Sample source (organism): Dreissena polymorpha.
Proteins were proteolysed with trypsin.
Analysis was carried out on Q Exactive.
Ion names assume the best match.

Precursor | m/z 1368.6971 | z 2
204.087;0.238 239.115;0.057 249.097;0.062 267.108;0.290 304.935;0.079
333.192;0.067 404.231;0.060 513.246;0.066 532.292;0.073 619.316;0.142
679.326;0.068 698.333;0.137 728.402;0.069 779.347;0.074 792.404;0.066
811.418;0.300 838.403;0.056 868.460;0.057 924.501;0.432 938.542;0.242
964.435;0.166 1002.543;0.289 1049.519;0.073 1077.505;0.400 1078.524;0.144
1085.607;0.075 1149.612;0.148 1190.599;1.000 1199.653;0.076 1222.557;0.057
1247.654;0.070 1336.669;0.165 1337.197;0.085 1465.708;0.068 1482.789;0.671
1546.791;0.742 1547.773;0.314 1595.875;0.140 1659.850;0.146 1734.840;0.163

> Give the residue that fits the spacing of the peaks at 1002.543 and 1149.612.
The peaks are 147.069 apart, matching phenylalanine (F) with residue mass 147.068.

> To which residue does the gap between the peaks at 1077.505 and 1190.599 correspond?
The two peaks differ by 113.094; this matches leucine or isoleucine (L/I), residue mass 113.084.

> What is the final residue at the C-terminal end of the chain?
K = lysine.

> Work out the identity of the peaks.
333.192: y2 | 404.231: y3 | 532.292: y4 | 679.326: y5 | 792.404: y6 | 1002.543: y8 | 1149.612: y9 | 1546.791: y12 | 1659.850: y13 | 267.108: b2 | 619.316: b6 | 779.347: b7 | 964.435: b9 | 1077.505: b10 | 1190.599: b11 | 1734.840: b15 | 938.542: y8-CH4SO | 1085.607: y9-CH4SO | 1199.653: y10-CH4SO | 1482.789: y12-CH4SO | 1595.875: y13-CH4SO | 249.097: b2-H2O | 239.115: a2 | 1049.519: a10 | 513.246: int. PVGVC(cam)

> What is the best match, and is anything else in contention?
HEPVGVC(cam)GQIIPWNFPLLM(ox)QAWK [confident]

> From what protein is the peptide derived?
aldehyde dehydrogenase (NAD(+)) (DPMN_103504, A0A9D4HA63), residues 176 to 198.

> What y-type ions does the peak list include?
y2, y3, y4, y5, y6, y8, y9, y12 and y13.